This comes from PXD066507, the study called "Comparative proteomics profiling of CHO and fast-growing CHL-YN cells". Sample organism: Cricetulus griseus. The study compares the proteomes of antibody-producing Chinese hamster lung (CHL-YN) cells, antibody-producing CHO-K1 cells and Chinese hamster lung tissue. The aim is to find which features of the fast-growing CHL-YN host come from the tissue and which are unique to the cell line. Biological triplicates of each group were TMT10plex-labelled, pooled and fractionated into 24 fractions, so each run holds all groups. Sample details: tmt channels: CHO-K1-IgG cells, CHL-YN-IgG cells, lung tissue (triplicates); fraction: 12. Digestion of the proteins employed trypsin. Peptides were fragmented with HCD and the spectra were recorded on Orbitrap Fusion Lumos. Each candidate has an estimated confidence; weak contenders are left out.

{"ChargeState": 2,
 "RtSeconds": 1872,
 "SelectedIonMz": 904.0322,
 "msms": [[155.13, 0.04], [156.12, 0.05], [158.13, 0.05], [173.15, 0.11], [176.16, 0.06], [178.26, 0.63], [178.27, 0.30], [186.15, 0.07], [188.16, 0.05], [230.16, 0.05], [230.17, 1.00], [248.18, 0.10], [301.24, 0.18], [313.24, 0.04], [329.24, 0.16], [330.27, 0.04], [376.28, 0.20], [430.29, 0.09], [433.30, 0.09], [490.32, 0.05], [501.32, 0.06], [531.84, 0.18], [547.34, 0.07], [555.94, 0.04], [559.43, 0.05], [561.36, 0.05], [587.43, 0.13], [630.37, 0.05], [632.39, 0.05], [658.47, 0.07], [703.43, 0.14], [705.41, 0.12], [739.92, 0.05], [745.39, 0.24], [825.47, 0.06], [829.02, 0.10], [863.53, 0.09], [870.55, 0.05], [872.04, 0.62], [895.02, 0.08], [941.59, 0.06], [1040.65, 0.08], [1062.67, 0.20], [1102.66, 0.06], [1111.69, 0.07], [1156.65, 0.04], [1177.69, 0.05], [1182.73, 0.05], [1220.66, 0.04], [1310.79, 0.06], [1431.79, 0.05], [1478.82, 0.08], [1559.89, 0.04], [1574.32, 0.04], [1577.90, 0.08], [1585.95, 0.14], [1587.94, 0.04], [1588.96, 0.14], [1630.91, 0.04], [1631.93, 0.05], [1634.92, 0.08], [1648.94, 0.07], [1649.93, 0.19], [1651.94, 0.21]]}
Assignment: (tmt)-VTAEDK(tmt)GTGNK(tmt) (almost certain)
PTMs: a TMT 6/10/11-plex tag on the N-terminus, a TMT 6/10/11-plex tag on K6 and a TMT 6/10/11-plex tag on K11
Calculated monoisotopic mass: 1806.0456 Da
Share of listed intensity explained: 39%
Bond coverage: 9 of 10
Assignments: [(376.28, "y1"), (490.32, "y2"), (547.34, "y3"), (705.41, "y5"), (1062.67, "y6"), (531.84, "y6^2+"), (1177.69, "y7"), (1478.82, "y10"), (739.92, "y10^2+"), (329.24, "b1"), (430.29, "b2"), (501.32, "b3"), (630.37, "b4"), (745.39, "b5"), (1102.66, "b6"), (1431.79, "b10"), (301.24, "a1"), (895.02, "p-H2O^2+"), (230.17, "cleaved tag")]